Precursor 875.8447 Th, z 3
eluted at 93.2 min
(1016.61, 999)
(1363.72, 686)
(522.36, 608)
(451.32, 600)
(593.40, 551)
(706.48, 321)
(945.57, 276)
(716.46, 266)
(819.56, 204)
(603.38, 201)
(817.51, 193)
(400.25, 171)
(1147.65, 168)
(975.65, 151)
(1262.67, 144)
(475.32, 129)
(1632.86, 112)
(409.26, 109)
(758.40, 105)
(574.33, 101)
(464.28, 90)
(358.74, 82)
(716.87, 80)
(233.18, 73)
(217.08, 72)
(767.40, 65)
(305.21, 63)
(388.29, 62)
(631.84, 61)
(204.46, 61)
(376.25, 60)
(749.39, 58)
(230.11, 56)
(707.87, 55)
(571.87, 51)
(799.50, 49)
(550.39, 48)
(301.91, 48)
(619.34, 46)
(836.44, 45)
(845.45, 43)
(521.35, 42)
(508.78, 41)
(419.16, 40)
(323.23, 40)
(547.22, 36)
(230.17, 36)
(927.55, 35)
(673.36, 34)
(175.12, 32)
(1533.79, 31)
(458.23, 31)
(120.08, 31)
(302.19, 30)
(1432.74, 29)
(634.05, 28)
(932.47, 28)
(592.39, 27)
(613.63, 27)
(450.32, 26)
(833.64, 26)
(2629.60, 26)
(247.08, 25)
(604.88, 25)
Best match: [TMTpro]-AVQLTQAMDTSTVGVLLAAK[TMTpro] (99%)
PTMs: a TMTpro tag on the N-terminus and a TMTpro tag on K20; Formula: C103[13C]14H203N25[15N]4O35S; Share of listed intensity explained: 75%
What each peak is:
217.08 internal DT
230.11 internal TQ
247.08 internal MD
305.21 whole tag
376.25 b(1)
419.16 internal AMDT
451.32 y(1)
475.32 b(2)
522.36 y(2)
593.40 y(3)
603.38 b(3)
706.48 y(4)
716.46 b(4)
799.50 b(5)-H2O
817.51 b(5)
819.56 y(5)
927.55 b(6)-H2O
945.57 b(6)
975.65 y(7)
1016.61 b(7)
1147.65 b(8)
1262.67 b(9)
1363.72 b(10)
1432.74 b(11)-H2O
1533.79 b(12)-H2O
1632.86 b(13)-H2O

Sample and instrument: Experimental condition: organism: Homo sapiens; strain: H1299; material: cells. Digestion of the proteins employed trypsin. Which instrument? Q Exactive HF-X.